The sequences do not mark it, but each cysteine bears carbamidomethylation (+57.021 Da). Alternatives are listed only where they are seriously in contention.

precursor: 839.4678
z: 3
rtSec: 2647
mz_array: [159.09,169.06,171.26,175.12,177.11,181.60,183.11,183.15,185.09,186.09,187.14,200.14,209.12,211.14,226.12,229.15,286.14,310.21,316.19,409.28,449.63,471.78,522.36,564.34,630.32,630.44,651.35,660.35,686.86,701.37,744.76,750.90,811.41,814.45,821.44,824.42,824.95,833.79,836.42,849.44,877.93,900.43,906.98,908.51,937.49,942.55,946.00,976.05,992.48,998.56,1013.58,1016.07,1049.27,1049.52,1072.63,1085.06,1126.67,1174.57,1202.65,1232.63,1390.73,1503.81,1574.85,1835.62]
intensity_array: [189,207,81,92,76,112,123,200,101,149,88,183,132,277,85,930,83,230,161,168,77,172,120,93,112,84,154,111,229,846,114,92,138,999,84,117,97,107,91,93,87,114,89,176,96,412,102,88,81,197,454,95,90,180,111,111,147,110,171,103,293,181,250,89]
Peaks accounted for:
| m/z | ion |
|---|---|
| 175.12 | y1 +R |
| 701.37 | y6 |
| 942.55 | y8 +KI |
| 471.78 | y8++ |
| 1013.58 | y9 +A |
| 1126.67 | y10 +L |
| 1016.07 | y19++ |
| 1072.63 | y20++ +I |
| 286.14 | b3 +LGD |
| 814.45 | b8 |
| 998.56 | b10 +LA |
| 660.35 | b13++ +YGT |
| 1390.73 | b14 +A |
| 1503.81 | b15 +L |
| 1574.85 | b16 +A |
| 908.51 | b18++ +KI |
| 651.35 | b13-H2O++ |
| 686.86 | b14-H2O++ |
| 833.79 | parent-NH3+++ |
| 186.09 | int(GQ) |
| 200.14 | int(AK) |
Rank 1: LGDSIATRLAYGTALAKIGQNNLR
Conf.: probable, 90%
Chemical formula: C109H186N34O34
Precursor error: -2.2 ppm
Share of listed intensity explained: 48%
Backbone bonds with an ion: 11 of 23
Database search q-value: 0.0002
Neutral mass: 2515.382 Da
Stretches of unproven order: L1-D3, A6-R8, L9-A10, Y11-T13, K17-I18, G19-L23

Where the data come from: Sample source (organism): Drosophila melanogaster. Experimental condition: material: ovary; extract: streptavidin-enriched biotinylated peptides. Digestion: trypsin. The peptide ions were fragmented by HCD; the mass spectrometer was Orbitrap Eclipse.